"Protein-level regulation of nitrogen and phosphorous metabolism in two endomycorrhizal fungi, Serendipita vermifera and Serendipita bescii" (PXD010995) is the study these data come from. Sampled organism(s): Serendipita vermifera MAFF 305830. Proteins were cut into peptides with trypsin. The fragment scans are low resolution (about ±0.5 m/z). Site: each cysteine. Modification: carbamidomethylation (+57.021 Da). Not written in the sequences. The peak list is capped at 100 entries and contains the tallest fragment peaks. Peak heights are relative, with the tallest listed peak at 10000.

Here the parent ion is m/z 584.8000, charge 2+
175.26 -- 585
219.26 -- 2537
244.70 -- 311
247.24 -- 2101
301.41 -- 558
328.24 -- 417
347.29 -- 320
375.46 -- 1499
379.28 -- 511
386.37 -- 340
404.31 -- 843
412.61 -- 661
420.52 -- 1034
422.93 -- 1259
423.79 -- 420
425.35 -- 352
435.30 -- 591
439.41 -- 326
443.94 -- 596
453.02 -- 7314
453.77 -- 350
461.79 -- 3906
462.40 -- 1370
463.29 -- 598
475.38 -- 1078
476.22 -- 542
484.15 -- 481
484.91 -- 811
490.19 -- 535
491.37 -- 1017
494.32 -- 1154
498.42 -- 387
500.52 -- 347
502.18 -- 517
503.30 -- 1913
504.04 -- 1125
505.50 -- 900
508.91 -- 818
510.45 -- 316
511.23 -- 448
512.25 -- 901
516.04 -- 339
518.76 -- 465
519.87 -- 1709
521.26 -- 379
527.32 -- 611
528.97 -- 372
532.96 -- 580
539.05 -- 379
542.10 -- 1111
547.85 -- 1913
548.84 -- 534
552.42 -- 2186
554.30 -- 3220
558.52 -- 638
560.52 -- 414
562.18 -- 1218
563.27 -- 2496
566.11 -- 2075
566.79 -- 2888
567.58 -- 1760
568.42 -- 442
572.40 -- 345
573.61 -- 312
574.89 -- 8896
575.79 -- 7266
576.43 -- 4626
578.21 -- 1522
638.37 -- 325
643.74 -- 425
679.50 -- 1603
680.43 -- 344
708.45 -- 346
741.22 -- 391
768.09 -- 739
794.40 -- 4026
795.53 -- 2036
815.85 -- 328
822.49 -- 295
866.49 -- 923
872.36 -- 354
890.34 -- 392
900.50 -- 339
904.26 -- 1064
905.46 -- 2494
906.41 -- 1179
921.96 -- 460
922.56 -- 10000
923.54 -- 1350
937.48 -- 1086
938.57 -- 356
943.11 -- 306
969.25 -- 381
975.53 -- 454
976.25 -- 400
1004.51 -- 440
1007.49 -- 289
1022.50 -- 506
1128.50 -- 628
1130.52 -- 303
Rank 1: FVQDTSSGTVK
Match probability: 99%
Mods: none
Theoretical neutral mass: 1167.5772 Da
Bond coverage: 8 of 10
Marked peaks:
y_9 922.56
y_9-H2O²⁺ 453.02
y_8 794.40
y_9²⁺ 461.79
a_2 219.26
b_9-H2O 905.46
b_2 247.24
y_8 M+1 795.53
y_7 679.50
b_9 923.54
b_9-H2O M+1 906.41
y_5 491.37
y_4 404.31
b_10 1022.50
y_7 M+1 680.43
y_4-H2O 386.37
b_8 822.49